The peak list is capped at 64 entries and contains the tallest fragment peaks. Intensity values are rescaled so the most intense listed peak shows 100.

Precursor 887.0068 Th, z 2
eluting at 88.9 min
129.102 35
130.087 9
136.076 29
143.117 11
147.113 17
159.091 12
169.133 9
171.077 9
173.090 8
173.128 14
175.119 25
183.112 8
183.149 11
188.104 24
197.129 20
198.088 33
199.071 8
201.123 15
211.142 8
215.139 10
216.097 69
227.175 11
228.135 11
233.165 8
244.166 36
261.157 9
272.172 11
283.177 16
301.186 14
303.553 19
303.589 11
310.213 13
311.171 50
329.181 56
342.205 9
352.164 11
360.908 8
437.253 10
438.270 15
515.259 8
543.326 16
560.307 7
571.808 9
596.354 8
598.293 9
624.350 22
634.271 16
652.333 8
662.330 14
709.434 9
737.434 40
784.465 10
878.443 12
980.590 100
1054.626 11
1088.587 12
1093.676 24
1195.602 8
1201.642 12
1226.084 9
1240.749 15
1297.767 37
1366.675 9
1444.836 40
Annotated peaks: 129.102 (y1-H2O), 130.087 (y1-NH3), 147.113 (y1), 159.091 (imm W), 169.133 (int PV-CO), 183.149 (int LP-CO), 188.104 (a2), 197.129 (int PV), 198.088 (b2-H2O), 199.071 (b2-NH3), 211.142 (int LP), 215.139 (int TI), 216.097 (b2), 233.165 (int IF-CO), 244.166 (y2), 261.157 (int IF), 301.186 (a3), 310.213 (int LPV), 311.171 (b3-H2O), 329.181 (b3), 352.164 (int FGF), 438.270 (int PVLQ), 515.259 (b5-H2O), 543.326 (y4), 624.350 (int PVLQW), 662.330 (b6-H2O), 737.434 (int PVLQWL), 784.465 (y6), 980.590 (y8), 1093.676 (y9), 1240.749 (y10), 1297.767 (y11), 1444.836 (y12)
Match: NTIFGFLPVLQWLPK [almost certain]
Modified residues: none; Precursor mass error: -2.0 ppm; Order not fixed by the main ion series: N1-T2, P8-V9, L10-Q11, W12-L13

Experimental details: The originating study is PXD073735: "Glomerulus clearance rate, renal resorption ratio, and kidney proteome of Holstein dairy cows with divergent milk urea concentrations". The sample comes from Bos taurus. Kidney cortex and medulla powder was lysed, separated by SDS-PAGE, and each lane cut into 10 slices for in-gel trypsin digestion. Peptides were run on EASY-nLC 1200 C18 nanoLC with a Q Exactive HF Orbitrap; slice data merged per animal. Sample details: strain: German Holstein; material: kidney cortex and medulla; medium: total mixed ration, 15% crude protein. The protease here was trypsin. Mass spectrometer used: Q Exactive HF.